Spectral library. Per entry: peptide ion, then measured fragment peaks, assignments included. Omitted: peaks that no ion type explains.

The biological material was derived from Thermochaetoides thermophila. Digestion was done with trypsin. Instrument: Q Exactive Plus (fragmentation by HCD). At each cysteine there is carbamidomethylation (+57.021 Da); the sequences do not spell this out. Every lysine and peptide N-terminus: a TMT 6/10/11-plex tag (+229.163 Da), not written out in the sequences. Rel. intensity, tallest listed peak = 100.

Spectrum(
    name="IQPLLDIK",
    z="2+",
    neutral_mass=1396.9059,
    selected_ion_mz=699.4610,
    msms={230.17: (87, "tag ion"), 315.26: (35, "a_1"), 343.25: (68, "b_1"), 376.27: (46, "y_1"), 439.25: (5, "internal PLLD"), 443.32: (11, "a_2"), 471.31: (100, "b_2"), 489.36: (99, "y_2"), 519.33: (9, "y_7-H2O²⁺"), 604.39: (27, "y_3"), 653.46: (5, "a_4"), 681.45: (14, "b_4"), 690.95: (11, "precursor-NH3²⁺"), 717.47: (18, "y_4"), 794.53: (14, "b_5"), 830.56: (8, "y_5"), 909.56: (56, "b_6"), 927.61: (96, "y_6"), 1022.64: (8, "b_7"), 1037.65: (7, "y_7-H2O"), 1038.64: (23, "y_7-NH3"), 1055.67: (24, "y_7")}
)
Probability: 0.99

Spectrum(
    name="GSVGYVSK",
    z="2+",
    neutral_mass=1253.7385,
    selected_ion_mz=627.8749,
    msms={136.08: (5, "imm Y"), 230.17: (100, "tag ion"), 287.19: (19, "b_1"), 346.23: (8, "a_2"), 374.22: (30, "b_2"), 376.28: (32, "y_1"), 445.30: (22, "a_3"), 463.31: (61, "y_2"), 473.29: (34, "b_3"), 530.31: (28, "b_4"), 562.38: (27, "y_3"), 618.87: (30, "precursor-H2O²⁺"), 665.38: (23, "a_5"), 693.38: (52, "b_5"), 725.44: (17, "y_4"), 764.45: (13, "y_5-H2O"), 782.46: (65, "y_5"), 792.44: (46, "b_6"), 879.48: (20, "b_7"), 881.53: (19, "y_6"), 968.56: (22, "y_7")}
)
Probability: 0.99

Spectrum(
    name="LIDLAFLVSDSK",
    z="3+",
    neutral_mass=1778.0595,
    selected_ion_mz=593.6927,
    msms={120.08: (51, "imm F"), 159.11: (2, "internal VS-CO"), 185.16: (4, "internal LV-CO"), 187.11: (3, "internal VS"), 203.07: (2, "internal SD"), 213.16: (3, "internal LV"), 230.17: (10, "tag ion"), 233.16: (2, "internal FL-CO"), 261.16: (2, "internal FL"), 324.18: (1, "y_4-H2O²⁺"), 343.25: (3, "b_1"), 376.27: (16, "y_1"), 456.34: (3, "b_2"), 463.31: (44, "y_2"), 560.32: (2, "y_3-H2O"), 571.36: (18, "b_3"), 578.33: (29, "y_3"), 647.35: (6, "y_4-H2O"), 665.37: (85, "y_4"), 684.45: (27, "b_4"), 727.49: (3, "a_5"), 746.42: (3, "y_5-H2O"), 755.48: (100, "b_5"), 764.43: (35, "y_5"), 874.56: (9, "a_6"), 877.52: (5, "y_6"), 902.55: (87, "b_6"), 987.64: (2, "a_7"), 1015.64: (18, "b_7"), 1024.59: (2, "y_7")}
)
Probability: 0.99

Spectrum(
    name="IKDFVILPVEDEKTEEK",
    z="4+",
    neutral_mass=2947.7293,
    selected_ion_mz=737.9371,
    msms={120.08: (7, "imm F"), 230.17: (24, "tag ion"), 376.27: (14, "y_1"), 408.27: (40, "b_3²⁺"), 481.81: (15, "b_4²⁺"), 505.32: (7, "y_2"), 531.34: (44, "b_5²⁺"), 546.84: (6, "y_5²⁺"), 554.64: (8, "y_10³⁺"), 587.88: (55, "b_6²⁺"), 611.36: (27, "y_6²⁺"), 634.36: (5, "y_3"), 644.42: (53, "b_7²⁺"), 668.87: (9, "y_7²⁺"), 735.41: (8, "y_4"), 782.93: (7, "y_9²⁺"), 822.45: (4, "y_10-H2O²⁺"), 831.45: (100, "y_10²⁺"), 864.51: (4, "b_11²⁺"), 869.50: (4, "y_16³⁺"), 887.99: (24, "y_11²⁺"), 944.54: (18, "y_12²⁺"), 994.07: (3, "y_13²⁺"), 994.57: (4, "y_13²⁺ iso1"), 1061.68: (7, "b_5"), 1067.60: (16, "y_14²⁺"), 1174.76: (7, "b_6"), 1287.84: (7, "b_7")}
)
Probability: 0.99

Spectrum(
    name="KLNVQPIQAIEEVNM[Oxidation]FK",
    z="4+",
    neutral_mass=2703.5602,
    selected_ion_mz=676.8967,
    msms={120.08: (7, "imm F"), 230.17: (9, "tag ion"), 243.13: (4, "internal IE"), 259.09: (6, "internal EE"), 262.08: (4, "internal NM[Oxidation]"), 339.20: (10, "internal QPI"), 376.27: (41, "y_1"), 407.78: (4, "b_3²⁺"), 410.24: (5, "internal PIQA"), 457.31: (6, "b_4²⁺"), 521.34: (77, "b_5²⁺"), 523.34: (43, "y_2"), 569.87: (8, "b_6²⁺"), 606.38: (11, "y_3-CH4SO"), 626.41: (45, "b_7²⁺"), 670.38: (14, "y_3"), 690.44: (70, "b_8²⁺"), 717.45: (4, "b_9-NH3²⁺"), 720.42: (25, "y_4-CH4SO"), 725.96: (100, "b_9²⁺"), 767.39: (5, "y_4-NH3"), 782.50: (20, "b_10²⁺"), 784.42: (28, "y_4"), 819.49: (5, "y_5-CH4SO"), 847.02: (24, "b_11²⁺"), 883.49: (6, "y_5"), 911.54: (19, "b_12²⁺"), 913.62: (5, "b_4"), 1041.68: (23, "b_5"), 1141.57: (4, "y_7"), 1251.81: (4, "b_7")}
)
Probability: 0.99

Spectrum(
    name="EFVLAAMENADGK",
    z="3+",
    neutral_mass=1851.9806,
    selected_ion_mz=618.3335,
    msms={104.05: (19, "imm M"), 120.08: (5, "imm F"), 158.09: (3, "internal NA-CO"), 175.09: (5, "internal AM-CO"), 186.09: (4, "internal NA"), 203.08: (4, "internal AM"), 226.08: (5, "internal EN-H2O"), 230.17: (13, "tag ion"), 233.09: (3, "internal ME-CO"), 244.09: (4, "internal EN"), 261.09: (7, "internal ME"), 332.13: (2, "internal AME"), 359.21: (5, "b_1"), 375.13: (4, "internal MEN"), 376.27: (18, "y_1"), 433.30: (71, "y_2"), 506.28: (13, "b_2"), 530.31: (3, "y_3-H2O"), 548.32: (69, "y_3"), 577.35: (4, "a_3"), 605.35: (44, "b_3"), 690.44: (2, "a_4"), 716.38: (11, "y_5-NH3"), 718.43: (66, "b_4"), 733.40: (28, "y_5"), 761.47: (2, "a_5"), 789.47: (78, "b_5"), 832.51: (3, "a_6"), 844.43: (6, "y_6-H2O"), 845.42: (16, "y_6-NH3"), 860.51: (100, "b_6"), 862.44: (11, "y_6"), 976.46: (4, "y_7-NH3"), 991.55: (13, "b_7"), 1047.50: (2, "y_8-NH3"), 1120.59: (7, "b_8")}
)
Probability: 0.99